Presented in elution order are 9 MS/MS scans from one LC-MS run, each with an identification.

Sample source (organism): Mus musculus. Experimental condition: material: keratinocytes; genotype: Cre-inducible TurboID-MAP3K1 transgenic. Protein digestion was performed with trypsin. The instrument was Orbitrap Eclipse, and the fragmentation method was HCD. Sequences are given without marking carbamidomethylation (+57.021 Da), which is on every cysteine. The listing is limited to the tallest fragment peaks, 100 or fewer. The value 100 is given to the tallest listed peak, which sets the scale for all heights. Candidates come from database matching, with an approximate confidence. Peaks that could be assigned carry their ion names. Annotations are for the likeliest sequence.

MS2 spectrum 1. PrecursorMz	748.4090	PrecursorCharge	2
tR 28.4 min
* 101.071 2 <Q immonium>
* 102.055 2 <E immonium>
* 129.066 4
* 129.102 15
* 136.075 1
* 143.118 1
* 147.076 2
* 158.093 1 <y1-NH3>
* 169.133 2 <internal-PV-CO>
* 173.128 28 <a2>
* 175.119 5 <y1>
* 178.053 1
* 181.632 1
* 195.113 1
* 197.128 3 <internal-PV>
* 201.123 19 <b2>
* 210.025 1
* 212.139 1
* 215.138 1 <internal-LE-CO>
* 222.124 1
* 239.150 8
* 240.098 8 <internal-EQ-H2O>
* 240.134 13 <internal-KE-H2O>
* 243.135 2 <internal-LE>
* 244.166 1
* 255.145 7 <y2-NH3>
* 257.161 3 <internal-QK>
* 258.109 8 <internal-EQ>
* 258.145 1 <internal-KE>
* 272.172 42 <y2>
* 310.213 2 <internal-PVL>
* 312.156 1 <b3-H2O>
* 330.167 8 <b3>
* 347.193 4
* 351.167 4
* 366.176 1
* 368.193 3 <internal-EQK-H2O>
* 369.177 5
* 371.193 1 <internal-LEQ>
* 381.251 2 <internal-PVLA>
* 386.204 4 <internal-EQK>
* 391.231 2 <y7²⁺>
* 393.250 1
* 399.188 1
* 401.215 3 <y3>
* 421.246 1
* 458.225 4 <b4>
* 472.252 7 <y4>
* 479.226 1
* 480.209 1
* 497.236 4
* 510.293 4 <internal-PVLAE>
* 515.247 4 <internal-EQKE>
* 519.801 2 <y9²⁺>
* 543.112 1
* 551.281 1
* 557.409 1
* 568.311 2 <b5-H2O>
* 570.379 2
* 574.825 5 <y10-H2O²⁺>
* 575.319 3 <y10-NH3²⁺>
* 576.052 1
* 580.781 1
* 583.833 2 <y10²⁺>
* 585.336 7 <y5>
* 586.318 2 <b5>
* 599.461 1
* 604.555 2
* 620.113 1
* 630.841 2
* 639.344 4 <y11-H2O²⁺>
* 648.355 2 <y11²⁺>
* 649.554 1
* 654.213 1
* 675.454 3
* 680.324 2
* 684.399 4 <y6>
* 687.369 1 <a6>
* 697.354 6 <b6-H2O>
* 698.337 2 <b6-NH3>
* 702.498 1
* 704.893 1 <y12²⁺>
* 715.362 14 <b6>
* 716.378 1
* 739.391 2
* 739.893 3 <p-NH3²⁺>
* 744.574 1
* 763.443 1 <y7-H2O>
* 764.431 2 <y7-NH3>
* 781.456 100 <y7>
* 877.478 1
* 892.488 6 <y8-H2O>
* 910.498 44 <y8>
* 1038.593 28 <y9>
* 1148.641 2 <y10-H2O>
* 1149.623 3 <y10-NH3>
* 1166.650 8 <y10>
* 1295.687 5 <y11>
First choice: SLEQKEPVLAEPR (confidence 0.99)
PTMs: none
Molecular formula: C65H110N18O22
Precursor mass error: -0.5 ppm
Protein match: MICAL-like protein 2 (Micall2, Q3TN34)
Neutral mass: 1494.803 Da
Residues the ladder does not order: none

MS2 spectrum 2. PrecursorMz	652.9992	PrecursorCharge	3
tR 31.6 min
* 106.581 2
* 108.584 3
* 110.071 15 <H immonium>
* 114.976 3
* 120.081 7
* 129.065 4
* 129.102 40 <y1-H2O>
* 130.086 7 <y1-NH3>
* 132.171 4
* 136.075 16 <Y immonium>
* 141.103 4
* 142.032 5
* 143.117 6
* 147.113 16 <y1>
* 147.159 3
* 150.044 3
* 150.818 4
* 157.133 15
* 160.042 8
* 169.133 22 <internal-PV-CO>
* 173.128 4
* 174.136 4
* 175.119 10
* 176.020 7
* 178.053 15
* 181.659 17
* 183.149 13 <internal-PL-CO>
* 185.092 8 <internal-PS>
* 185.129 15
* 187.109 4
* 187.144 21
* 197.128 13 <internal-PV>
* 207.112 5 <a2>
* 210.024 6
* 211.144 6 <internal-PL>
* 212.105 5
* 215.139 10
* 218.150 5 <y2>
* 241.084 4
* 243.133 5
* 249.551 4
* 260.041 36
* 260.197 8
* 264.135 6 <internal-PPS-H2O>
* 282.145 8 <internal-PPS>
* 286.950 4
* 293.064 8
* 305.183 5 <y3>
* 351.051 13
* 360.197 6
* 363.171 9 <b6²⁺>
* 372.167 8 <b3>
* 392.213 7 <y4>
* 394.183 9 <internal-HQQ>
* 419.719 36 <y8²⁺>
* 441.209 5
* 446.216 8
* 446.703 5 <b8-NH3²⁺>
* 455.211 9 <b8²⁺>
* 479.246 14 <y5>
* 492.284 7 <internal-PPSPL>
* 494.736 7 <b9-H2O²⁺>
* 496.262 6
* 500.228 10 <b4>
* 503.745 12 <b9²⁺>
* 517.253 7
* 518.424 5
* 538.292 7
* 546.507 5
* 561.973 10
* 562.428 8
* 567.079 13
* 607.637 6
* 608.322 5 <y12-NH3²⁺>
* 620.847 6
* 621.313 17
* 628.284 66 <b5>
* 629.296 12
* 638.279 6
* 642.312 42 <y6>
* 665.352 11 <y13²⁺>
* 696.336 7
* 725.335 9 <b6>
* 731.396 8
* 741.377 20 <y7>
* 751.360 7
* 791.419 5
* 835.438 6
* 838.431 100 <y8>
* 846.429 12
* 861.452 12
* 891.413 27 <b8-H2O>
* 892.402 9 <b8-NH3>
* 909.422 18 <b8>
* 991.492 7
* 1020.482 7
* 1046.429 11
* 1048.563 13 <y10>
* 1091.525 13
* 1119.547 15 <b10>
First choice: YAHQQPPSPLPVYSSSAK (confidence 0.99)
PTMs: none
Molecular formula: C89H133N23O27
Precursor mass error: +0.8 ppm
Protein match: Paxillin (Pxn, Q8VI36)
Neutral mass: 1955.976 Da
Residues the ladder does not order: Y1-H3, P7-S8

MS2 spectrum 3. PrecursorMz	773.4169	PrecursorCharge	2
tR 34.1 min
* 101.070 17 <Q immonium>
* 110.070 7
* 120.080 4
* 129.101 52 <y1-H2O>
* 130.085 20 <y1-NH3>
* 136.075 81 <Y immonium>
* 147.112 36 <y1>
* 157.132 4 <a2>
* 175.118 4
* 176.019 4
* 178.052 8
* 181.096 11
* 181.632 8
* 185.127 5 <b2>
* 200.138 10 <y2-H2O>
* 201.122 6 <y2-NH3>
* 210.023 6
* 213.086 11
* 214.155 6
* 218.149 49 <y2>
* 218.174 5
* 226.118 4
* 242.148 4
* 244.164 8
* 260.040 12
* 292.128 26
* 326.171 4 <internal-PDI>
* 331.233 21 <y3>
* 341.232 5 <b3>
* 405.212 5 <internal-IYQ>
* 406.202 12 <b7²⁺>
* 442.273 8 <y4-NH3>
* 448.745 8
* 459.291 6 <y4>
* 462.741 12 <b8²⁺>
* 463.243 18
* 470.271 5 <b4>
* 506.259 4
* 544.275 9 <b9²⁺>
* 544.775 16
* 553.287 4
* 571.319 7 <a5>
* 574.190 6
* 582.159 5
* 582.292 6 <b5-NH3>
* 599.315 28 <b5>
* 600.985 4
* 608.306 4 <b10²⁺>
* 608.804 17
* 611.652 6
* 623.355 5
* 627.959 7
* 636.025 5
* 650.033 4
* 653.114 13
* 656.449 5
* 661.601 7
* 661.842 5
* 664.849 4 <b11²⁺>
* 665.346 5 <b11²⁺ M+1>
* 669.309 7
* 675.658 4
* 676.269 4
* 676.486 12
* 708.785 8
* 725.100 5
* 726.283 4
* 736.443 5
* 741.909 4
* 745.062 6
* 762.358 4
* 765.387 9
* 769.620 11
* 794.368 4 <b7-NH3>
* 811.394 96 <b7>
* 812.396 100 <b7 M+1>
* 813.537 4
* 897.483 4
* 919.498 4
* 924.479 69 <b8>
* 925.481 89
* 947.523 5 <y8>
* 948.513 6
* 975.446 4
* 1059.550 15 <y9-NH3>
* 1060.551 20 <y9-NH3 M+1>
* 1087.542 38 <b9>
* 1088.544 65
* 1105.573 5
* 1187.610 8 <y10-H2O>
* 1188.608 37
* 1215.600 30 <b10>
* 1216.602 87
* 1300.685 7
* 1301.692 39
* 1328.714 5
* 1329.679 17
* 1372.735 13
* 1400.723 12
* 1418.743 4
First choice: LAREEPDIYQIAK (confidence 0.99)
PTMs: none
Molecular formula: C69H112N18O22
Precursor mass error: -0.4 ppm
Protein match: Tight junction protein 1 (Tjp1, P39447)
Neutral mass: 1544.819 Da
Residues the ladder does not order: L1-A2, P6-D7

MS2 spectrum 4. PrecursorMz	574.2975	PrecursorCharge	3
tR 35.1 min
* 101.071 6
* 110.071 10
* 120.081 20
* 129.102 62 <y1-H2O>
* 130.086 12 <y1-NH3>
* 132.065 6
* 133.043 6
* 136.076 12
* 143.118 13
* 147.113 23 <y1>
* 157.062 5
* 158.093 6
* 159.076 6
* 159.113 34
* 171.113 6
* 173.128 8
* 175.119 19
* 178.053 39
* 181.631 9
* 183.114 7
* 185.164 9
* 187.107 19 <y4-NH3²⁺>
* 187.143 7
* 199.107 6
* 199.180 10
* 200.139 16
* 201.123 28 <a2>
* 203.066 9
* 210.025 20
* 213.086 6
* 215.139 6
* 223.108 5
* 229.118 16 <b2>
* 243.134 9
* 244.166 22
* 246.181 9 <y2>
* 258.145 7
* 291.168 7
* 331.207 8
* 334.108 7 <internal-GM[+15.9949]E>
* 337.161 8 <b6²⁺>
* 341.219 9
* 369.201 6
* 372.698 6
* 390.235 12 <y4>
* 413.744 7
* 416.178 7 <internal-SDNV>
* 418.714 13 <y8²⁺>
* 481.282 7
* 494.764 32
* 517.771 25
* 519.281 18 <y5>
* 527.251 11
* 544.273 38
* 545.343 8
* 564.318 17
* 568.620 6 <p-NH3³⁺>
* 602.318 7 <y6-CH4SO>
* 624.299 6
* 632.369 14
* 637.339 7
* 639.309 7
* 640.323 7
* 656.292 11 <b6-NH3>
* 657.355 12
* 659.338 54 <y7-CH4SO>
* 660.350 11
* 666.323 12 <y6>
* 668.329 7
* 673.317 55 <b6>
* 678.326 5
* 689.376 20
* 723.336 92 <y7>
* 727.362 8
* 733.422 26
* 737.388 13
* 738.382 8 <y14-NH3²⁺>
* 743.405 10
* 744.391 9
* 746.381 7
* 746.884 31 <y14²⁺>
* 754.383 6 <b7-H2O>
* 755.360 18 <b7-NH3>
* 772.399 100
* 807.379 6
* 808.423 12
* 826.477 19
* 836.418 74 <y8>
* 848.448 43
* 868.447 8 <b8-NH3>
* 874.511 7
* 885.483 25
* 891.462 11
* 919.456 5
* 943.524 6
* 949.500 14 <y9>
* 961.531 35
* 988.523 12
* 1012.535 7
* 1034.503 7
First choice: DIKSDNVLLGM[+15.9949]EGSVK (confidence 0.99)
PTMs: oxidation on M11
Molecular formula: C72H125N19O27S
Precursor mass error: -0.4 ppm
Protein match: Serine/threonine-protein kinase PAK 2 (Pak2, Q8CIN4)
Neutral mass: 1719.871 Da
Residues the ladder does not order: D1-I2, K3-N6, G13-S14

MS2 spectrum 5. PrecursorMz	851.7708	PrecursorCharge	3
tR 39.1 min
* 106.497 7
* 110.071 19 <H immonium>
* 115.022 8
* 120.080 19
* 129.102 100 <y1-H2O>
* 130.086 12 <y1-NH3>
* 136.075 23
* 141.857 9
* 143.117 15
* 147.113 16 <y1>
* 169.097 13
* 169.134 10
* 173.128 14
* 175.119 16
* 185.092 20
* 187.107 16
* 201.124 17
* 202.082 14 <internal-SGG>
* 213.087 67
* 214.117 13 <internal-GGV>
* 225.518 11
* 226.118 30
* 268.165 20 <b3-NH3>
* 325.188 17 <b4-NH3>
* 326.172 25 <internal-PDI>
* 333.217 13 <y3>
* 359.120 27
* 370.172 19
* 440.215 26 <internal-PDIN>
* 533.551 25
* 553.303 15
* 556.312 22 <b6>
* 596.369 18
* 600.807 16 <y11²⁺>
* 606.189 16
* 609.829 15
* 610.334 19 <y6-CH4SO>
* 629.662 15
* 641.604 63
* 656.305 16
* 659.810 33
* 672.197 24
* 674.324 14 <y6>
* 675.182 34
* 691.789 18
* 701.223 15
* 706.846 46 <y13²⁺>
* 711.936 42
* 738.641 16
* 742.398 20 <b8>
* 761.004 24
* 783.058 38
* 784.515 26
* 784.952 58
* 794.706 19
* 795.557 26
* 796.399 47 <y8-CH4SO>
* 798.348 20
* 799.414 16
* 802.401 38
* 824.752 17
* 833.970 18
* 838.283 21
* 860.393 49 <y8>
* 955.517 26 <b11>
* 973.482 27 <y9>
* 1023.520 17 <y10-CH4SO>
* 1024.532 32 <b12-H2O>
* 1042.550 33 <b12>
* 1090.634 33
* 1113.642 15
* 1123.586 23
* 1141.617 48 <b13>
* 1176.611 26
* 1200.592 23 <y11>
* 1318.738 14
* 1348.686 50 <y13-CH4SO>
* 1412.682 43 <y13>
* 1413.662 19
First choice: VKGGVDVSGGVSVPDINLGEGHM[+15.9949]SVK (confidence 0.90)
PTMs: oxidation on M23
Molecular formula: C108H181N31O38S
Precursor mass error: +0.0 ppm
Protein match: AHNAK nucleoprotein (Ahnak, E9Q616)
Neutral mass: 2552.291 Da
Residues the ladder does not order: V1-D6, V7-S8, G9-V11, P14-D15, I16-N17, G19-E20, G21-M23, S24-V25

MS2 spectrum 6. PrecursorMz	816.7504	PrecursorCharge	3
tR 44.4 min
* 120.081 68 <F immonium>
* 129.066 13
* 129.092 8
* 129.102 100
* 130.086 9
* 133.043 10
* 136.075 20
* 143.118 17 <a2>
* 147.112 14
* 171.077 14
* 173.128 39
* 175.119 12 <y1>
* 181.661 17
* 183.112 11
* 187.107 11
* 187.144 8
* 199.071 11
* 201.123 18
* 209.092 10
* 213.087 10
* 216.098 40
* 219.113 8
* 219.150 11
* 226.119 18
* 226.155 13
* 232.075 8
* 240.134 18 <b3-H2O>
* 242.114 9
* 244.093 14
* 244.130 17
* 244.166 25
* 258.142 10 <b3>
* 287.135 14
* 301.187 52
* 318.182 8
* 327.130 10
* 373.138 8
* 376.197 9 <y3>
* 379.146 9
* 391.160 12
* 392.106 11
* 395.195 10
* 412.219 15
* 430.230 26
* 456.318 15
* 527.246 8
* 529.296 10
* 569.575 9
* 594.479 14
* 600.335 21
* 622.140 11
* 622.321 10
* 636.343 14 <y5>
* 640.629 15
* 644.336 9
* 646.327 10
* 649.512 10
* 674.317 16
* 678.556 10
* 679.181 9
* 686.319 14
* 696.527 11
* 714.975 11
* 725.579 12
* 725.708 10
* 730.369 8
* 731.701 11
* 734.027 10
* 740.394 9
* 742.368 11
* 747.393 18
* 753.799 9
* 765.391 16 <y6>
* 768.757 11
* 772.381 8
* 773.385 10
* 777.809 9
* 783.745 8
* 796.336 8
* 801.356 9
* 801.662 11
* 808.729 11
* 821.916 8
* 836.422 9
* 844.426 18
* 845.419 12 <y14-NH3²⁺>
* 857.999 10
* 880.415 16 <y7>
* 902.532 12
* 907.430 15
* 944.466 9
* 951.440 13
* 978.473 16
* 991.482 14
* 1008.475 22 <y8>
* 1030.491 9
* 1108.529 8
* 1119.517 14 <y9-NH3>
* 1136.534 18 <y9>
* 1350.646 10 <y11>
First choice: GLSVEKQDLQTLQQDEFLNSR (confidence 0.90)
PTMs: none
Molecular formula: C104H170N30O38
Precursor mass error: +0.1 ppm
Protein match: Aftiphilin (Aftph, Q80WT5)
Neutral mass: 2447.229 Da
Residues the ladder does not order: G1-S3, V4-Q10, T11-L12, F17-L18, N19-S20

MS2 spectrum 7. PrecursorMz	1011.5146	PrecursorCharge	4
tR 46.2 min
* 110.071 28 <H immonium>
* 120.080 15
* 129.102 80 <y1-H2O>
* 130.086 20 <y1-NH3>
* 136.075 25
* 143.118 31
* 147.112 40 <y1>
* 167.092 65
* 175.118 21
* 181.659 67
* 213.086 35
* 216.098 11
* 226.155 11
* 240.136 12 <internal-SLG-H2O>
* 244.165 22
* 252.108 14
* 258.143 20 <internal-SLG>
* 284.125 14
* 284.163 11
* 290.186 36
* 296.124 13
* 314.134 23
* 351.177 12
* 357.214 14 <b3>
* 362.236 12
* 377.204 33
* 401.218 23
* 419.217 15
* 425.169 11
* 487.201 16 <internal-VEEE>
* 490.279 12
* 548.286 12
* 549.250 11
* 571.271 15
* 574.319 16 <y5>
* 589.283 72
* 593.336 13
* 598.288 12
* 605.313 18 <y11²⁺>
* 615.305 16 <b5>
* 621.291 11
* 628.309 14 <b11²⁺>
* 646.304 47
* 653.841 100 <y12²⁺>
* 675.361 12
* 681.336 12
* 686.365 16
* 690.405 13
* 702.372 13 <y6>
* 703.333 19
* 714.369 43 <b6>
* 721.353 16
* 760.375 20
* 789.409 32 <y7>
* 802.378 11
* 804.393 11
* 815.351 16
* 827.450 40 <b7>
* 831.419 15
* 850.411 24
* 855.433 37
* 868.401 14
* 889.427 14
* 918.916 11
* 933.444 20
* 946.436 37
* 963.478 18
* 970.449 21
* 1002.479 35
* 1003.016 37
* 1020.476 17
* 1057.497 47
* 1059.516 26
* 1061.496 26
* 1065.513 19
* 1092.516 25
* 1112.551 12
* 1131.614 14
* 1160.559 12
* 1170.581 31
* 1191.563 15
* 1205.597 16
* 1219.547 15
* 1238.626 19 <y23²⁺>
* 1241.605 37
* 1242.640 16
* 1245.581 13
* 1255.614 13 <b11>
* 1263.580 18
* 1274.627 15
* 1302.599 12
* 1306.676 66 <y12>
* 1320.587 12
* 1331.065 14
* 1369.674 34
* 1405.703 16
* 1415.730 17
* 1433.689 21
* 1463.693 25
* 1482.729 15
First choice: KVEEEVINDQALQALSDSLGTRQPDPPSHVSQAEQVK (confidence 0.90)
PTMs: none
Molecular formula: C171H280N50O63
Precursor mass error: +1.2 ppm
Protein match: Calpastatin (Cast, P51125)
Neutral mass: 4042.029 Da
Residues the ladder does not order: K1-E3, N8-A11, L12-A14, L15-D25, P27-V30, A33-V36

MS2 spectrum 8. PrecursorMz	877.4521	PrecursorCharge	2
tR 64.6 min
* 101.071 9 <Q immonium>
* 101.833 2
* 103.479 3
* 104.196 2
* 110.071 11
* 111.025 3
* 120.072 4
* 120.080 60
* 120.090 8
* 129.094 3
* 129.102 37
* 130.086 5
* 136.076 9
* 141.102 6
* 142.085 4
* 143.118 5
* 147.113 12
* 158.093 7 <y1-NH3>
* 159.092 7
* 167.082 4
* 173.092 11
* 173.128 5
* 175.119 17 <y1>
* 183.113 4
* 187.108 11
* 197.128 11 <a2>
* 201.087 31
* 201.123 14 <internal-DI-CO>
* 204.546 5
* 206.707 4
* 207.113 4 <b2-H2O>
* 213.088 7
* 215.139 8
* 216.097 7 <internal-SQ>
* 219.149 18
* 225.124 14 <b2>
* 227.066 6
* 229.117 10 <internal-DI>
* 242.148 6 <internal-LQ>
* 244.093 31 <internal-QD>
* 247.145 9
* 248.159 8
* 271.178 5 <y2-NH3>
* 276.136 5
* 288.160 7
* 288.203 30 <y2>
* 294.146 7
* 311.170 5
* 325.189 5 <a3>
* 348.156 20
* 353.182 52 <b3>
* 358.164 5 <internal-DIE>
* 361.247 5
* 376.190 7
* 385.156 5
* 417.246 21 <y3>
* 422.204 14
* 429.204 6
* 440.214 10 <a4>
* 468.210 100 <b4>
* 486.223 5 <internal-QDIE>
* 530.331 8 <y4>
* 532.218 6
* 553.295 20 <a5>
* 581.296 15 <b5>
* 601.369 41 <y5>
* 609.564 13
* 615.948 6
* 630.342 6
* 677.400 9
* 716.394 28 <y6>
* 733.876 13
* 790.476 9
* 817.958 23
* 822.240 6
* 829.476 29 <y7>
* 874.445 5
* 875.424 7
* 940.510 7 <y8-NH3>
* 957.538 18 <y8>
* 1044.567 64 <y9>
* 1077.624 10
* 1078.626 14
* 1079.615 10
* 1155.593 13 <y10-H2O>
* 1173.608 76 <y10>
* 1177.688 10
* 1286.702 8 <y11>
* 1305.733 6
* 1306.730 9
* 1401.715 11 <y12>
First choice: [-17.0265]-QLQDIESQLDALELR (confidence 0.99)
PTMs: cyclisation to pyroglutamate on the N-terminus
Molecular formula: C75H124N20O28
Precursor mass error: +0.1 ppm
Protein match: MICAL-like protein 2 (Micall2, Q3TN34)
Neutral mass: 1752.890 Da
Residues the ladder does not order: Q1-L2

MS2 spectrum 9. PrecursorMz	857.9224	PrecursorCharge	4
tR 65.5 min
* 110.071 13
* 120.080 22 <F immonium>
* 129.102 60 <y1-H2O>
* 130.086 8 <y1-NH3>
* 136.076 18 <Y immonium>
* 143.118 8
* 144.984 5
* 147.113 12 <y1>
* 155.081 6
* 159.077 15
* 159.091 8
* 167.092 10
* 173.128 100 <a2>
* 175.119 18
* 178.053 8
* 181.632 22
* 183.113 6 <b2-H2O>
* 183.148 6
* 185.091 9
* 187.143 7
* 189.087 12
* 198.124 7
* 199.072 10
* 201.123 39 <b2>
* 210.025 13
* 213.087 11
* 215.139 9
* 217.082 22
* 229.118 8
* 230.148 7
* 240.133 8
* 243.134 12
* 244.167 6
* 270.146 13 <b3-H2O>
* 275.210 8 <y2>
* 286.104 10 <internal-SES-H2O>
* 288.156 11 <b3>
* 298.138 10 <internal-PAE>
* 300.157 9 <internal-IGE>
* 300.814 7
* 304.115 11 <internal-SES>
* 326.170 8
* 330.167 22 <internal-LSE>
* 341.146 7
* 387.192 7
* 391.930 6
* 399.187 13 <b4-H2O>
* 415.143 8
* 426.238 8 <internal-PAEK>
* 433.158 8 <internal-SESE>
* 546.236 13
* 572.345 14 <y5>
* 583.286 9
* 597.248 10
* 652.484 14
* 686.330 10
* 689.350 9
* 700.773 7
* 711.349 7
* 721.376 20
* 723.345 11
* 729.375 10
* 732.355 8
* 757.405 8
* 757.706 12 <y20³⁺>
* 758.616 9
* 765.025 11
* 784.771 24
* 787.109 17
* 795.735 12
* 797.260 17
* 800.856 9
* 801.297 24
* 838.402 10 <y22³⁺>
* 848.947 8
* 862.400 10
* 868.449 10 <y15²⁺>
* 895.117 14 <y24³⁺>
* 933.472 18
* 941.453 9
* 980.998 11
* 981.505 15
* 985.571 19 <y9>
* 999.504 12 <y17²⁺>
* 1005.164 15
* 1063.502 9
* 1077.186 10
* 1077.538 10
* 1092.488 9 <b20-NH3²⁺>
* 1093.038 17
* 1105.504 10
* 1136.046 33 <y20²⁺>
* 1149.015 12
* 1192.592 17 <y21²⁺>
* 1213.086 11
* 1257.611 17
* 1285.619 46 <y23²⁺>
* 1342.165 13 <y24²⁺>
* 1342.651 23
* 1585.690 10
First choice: SLSESELIGELSADFDRSTYQDKPSTPAEKK (confidence 0.90)
PTMs: none
Molecular formula: C147H234N38O56
Precursor mass error: -0.8 ppm
Protein match: Calpastatin (Cast, P51125)
Neutral mass: 3427.660 Da
Residues the ladder does not order: S1-L2, E4-L7, S12-D14, F15-D16, R17-D22, K23-T26, P27-E29